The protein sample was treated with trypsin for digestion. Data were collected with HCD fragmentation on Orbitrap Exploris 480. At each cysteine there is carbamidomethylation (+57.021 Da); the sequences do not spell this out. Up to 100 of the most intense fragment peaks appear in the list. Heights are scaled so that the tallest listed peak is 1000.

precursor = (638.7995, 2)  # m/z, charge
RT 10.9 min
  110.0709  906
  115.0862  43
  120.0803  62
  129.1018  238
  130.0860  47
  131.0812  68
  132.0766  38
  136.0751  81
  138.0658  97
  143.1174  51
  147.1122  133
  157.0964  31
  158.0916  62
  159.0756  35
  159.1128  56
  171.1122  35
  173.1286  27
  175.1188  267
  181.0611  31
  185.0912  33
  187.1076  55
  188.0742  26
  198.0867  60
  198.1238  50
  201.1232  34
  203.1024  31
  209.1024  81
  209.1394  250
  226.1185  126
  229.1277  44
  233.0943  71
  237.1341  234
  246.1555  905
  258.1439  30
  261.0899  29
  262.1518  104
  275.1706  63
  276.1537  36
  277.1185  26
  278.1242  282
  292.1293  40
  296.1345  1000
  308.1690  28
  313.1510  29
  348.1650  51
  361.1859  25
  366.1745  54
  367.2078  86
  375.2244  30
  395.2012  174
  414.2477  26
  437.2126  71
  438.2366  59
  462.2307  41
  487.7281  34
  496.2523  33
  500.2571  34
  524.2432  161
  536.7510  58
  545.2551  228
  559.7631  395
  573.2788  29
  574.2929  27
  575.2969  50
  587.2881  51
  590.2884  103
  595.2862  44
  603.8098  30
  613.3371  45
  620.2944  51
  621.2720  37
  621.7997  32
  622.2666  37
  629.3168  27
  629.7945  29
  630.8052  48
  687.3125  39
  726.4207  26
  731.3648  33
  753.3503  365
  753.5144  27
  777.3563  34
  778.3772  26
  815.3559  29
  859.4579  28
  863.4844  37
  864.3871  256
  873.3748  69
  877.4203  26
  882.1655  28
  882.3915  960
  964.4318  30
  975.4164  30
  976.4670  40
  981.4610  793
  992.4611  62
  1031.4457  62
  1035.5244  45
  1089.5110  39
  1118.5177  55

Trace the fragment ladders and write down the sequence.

Precursor record: m/z 638.7995 | charge 2+ | neutral mass 1275.584 Da.

y series | from C-terminus | start H2O + H+ (19.018):
y1 175.1188: +156.1010 = R
y2 246.1555: +71.0367 = A
y3 361.1859: +115.0304 = D
y4 462.2307: +101.0448 = T
y5 590.2884: +128.0577 = Q
y6 753.3503: +163.0619 = Y
y7 882.3915: +129.0412 = E
y8 981.4610: +99.0695 = V
y9 1118.5177: +137.0567 = H
The last y ion falls 158.07 short of MH+, which corresponds to a gap consistent with A + S, or G + T

b series (read from the N-terminus; start 1.007, a proton):
b2 159.0756: +158.0683 = a gap consistent with A + S, or G + T
b3 296.1345: +137.0589 = H
b4 395.2012: +99.0667 = V
b5 524.2432: +129.0420 = E
b6 687.3125: +163.0693 = Y
b7 815.3559: +128.0434 = Q
b9 1031.4457: +216.0898 = a gap consistent with D + T, or E + S
The whole peptide (MH+ - H2O) lies 227.14 above the last b ion, matching a gap consistent with A + R, or L/I + N, or Q + V

These singly charged ions give only part of the sequence: <gap 158.0683>HVEYQTDAR.

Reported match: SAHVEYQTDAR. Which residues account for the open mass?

The gap of 158.0683 is SA, calculated 158.069.
Its calculated mass is 1275.584 Da, and the precursor gives 1275.584.

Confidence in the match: 99%
Marked peaks: 110.07: imm H | 131.08: a2 | 136.08: imm Y | 158.09: y1-NH3 | 159.08: b2 | 175.12: y1 | 209.10: int(AH) | 209.14: int(HV-CO) | 229.13: y2-NH3 | 237.13: int(HV) | 246.16: y2 | 278.12: b3-H2O | 292.13: int(YQ) | 296.13: b3 | 308.17: int(AHV) | 348.17: int(HVE-H2O) | 361.19: y3 | 366.17: int(HVE) | 367.21: a4 | 395.20: b4 | 437.21: int(AHVE) | 462.23: y4 | 496.25: a5 | 524.24: b5 | 559.76: y9++ | 590.29: y5 | 595.29: y10++ | 629.79: p-H2O++ | 687.31: b6 | 753.35: y6 | 815.36: b7 | 864.39: y7-H2O | 882.39: y7 | 964.43: y8-NH3 | 981.46: y8 | 1031.45: b9 | 1118.52: y9